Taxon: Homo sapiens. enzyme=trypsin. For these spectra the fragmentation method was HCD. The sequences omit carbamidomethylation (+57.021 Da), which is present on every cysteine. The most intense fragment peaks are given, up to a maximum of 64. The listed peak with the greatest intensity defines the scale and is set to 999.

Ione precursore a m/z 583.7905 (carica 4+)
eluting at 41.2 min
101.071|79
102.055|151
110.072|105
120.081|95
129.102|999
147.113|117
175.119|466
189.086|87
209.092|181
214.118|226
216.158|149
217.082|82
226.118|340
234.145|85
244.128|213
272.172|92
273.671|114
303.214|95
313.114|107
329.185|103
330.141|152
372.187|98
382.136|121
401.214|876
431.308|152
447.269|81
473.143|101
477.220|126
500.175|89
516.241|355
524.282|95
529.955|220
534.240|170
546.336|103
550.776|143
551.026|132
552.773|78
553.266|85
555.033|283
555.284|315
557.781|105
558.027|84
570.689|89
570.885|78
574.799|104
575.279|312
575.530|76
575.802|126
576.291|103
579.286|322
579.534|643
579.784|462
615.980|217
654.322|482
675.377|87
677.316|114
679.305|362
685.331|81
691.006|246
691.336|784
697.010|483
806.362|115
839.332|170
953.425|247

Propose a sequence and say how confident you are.
DKQDEEQRLKEEEEDKKR
Confidence: 98%
Other possibilities: none

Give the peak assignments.
101.071 imm. Q, 102.055 imm. E, 175.119 y1, 216.158 y3^2+, 226.118 b2-H2O, 244.128 b2, 273.671 y4^2+, 303.214 y2, 329.185 y5-H2O^2+, 372.187 b3, 431.308 y3, 529.955 y12^3+, 546.336 y4, 553.266 b13^3+, 555.033 y17^4+, 555.284 y17^4+ M+1, 579.286 precursor-H2O^4+, 579.534 precursor-NH3^4+, 579.784 precursor-NH3^4+ M+1, 615.980 y14^3+, 654.322 y15^3+, 675.377 y5, 677.316 b16^3+, 691.336 b11-H2O^2+, 697.010 y16^3+